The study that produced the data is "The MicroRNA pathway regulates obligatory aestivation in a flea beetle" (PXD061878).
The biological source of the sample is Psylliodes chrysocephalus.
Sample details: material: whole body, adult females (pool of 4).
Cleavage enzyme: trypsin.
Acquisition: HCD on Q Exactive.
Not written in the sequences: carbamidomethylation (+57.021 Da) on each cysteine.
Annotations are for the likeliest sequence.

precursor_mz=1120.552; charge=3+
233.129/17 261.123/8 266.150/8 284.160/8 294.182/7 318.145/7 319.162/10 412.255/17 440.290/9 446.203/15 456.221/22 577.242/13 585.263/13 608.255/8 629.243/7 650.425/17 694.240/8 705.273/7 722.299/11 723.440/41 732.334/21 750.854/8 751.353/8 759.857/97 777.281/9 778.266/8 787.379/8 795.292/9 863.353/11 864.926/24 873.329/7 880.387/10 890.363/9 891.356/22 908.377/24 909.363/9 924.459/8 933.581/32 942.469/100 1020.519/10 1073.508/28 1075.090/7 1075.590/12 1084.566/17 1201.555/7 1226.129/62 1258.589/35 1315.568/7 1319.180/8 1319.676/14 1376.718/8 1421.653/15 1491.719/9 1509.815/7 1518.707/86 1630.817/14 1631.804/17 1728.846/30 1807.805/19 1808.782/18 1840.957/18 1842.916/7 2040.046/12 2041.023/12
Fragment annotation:
  233.129 int. PY-CO
  261.123 int. PY
  266.150 int. PSV-H2O
  284.160 int. PSV
  318.145 int. PYG
  319.162 y3
  412.255 int. PSVK
  440.290 int. KPTL
  446.203 int. PYGQ
  456.221 y4
  577.242 int. PYGQM
  585.263 y5
  608.255 b5
  705.273 b6-NH3
  722.299 b6
  732.334 y6
  750.854 b13-NH3^2+
  751.353 b13-NH3^2+ 13C
  759.857 y13^2+
  864.926 y15^2+
  880.387 a7
  890.363 b7-H2O
  891.356 b7-NH3
  908.377 b7
  924.459 y8-H2O
  942.469 y8
  1020.519 y18^2+
  1073.508 y9
  1084.566 y19^2+
  1258.589 y11
  1319.180 y23^2+
  1319.676 y23^2+ 13C
  1421.653 y12
  1518.707 y13
  1630.817 b14
  1631.804 y14
  1728.846 y15
  1840.957 b16
  2040.046 y18
Putative IDs:
1. ITYDDNWPSVKPTLPLPYGQMPIFEHDGK via the M+1 peak (0.90)
Formula: C156H228N36O45S